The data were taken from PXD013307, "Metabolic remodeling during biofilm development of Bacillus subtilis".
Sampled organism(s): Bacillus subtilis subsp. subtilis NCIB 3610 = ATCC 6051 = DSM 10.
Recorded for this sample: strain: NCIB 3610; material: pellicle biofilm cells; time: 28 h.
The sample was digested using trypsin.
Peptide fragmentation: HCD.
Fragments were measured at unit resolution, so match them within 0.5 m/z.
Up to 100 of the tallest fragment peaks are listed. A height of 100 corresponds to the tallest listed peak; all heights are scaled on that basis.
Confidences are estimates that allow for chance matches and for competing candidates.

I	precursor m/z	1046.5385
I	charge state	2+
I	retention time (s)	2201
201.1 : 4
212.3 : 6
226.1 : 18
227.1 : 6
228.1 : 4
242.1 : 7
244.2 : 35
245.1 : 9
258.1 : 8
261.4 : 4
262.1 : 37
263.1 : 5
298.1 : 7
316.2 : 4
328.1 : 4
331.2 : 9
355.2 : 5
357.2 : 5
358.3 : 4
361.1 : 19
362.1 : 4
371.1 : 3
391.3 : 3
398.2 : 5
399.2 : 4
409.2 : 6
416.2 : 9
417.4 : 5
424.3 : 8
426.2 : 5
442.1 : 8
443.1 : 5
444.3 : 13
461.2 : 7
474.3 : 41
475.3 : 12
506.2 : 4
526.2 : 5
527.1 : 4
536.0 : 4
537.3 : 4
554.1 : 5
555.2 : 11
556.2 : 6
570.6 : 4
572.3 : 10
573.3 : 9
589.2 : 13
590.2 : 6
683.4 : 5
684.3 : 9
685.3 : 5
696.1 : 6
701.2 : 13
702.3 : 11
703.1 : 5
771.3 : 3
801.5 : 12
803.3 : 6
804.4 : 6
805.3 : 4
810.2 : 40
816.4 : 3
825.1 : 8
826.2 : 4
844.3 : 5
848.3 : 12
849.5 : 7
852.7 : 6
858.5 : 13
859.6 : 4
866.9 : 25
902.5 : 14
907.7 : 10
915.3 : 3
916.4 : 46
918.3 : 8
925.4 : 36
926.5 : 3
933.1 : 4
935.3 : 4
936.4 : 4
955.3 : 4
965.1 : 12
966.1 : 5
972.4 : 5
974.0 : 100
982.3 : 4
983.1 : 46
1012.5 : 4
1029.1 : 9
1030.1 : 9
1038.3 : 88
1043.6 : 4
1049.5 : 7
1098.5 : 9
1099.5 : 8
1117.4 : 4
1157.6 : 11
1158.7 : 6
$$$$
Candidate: KDSLQEFSNANRLDLVDK
Estimated probability: 99%
Other contenders: none found
Modified residues: none
Elemental formula: C89H146N26O32
Theoretical neutral mass: 2091.0596 Da
Precursor mass error: +1.3 ppm
Bonds covered: 14 of 17
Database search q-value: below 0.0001
Protein: Uncharacterized protein YqeY (yqeY, P54464)
Residues: 62-79
Taxon: Bacillus subtilis
Residues the ladder does not order: K1-D2, R12-L13, D17-K18
Peak labels: 226.1 is b2-H2O, 244.2 is b2, 262.1 is y2, 331.2 is b3, 361.1 is y3, 362.1 is y3 isotope, 416.2 is a4, 426.2 is b4-H2O, 444.3 is b4, 474.3 is y4, 475.3 is y4 isotope, 555.2 is b5-NH3, 572.3 is b5, 589.2 is y5, 590.2 is y5 isotope, 683.4 is b6-H2O, 684.3 is b6-NH3, 701.2 is b6, 810.2 is b14++, 825.1 is y14++, 848.3 is b7, 849.5 is b7 isotope, 858.5 is y7, 859.6 is y7 isotope, 918.3 is b8-NH3, 925.4 is y16++, 935.3 is b8, 972.4 is y8, 1038.3 is prec-NH3++, 1043.6 is y9, 1049.5 is b9, 1157.6 is y10, 1158.7 is y10 isotope